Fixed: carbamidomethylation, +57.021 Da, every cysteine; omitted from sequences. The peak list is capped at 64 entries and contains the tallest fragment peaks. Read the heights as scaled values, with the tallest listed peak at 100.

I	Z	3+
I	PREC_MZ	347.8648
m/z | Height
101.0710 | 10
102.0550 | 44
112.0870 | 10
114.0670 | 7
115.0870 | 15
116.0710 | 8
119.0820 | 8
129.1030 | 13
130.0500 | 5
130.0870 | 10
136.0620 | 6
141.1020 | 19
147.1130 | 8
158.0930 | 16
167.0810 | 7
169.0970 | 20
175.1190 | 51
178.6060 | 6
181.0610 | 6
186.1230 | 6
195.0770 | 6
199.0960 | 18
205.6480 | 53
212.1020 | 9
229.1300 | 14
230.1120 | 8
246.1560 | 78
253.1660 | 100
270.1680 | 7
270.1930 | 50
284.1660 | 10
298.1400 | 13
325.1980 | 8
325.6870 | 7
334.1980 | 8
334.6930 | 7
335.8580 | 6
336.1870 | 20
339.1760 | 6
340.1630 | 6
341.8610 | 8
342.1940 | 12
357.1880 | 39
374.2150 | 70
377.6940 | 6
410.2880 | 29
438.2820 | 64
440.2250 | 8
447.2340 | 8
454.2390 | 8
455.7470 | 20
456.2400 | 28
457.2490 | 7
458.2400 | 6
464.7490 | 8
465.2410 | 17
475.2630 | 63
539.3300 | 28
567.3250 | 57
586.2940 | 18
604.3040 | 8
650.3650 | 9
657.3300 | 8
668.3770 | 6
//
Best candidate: LRPAETQAR
Probability correct: 99%
Matched intensity: 77%
Backbone bonds with an ion: 7 of 8
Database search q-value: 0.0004
From protein: Transcription antitermination protein NusB (nusB, Q2SYC5)
Protein positions: 134-142
Observed mass: 1040.573 Da
Residues the ladder does not order: P3-A4
Fragment assignments: Imm-Q 101.0710, Imm-E 102.0550, Imm-R-NH3 112.0870, internal PA-CO 141.1020, y(1)-NH3 158.0930, internal PA 169.0970, y(1) 175.1190, internal TQ-H2O 212.1020, y(2)-NH3 229.1300, internal TQ 230.1120, y(2) 246.1560, b(2)-NH3 253.1660, b(2) 270.1930, b(5) 2+ 284.1660, internal PAE 298.1400, internal RPA 325.1980, b(6)-H2O 2+ 325.6870, b(6) 2+ 334.6930, precursor-H2O 3+ 341.8610, y(3)-NH3 357.1880, y(3) 374.2150, y(7)-H2O 2+ 377.6940, a(4) 410.2880, b(4) 438.2820, internal RPAE 454.2390, y(8)-H2O 2+ 455.7470, y(8)-NH3 2+ 456.2400, y(4)-H2O 457.2490, y(4)-NH3 458.2400, y(8) 2+ 464.7490, y(4) 475.2630, a(5) 539.3300, b(5) 567.3250, y(5)-H2O 586.2940, y(5) 604.3040, b(6)-H2O 650.3650, y(6)-H2O 657.3300, b(6) 668.3770

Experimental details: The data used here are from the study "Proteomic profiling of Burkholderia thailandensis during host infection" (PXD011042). Species in the dataset: Homo sapiens and Burkholderia thailandensis. Sample details: extract: total lysate (input); fraction: gel band 10. The sample was digested using trypsin. These spectra were measured on Q Exactive.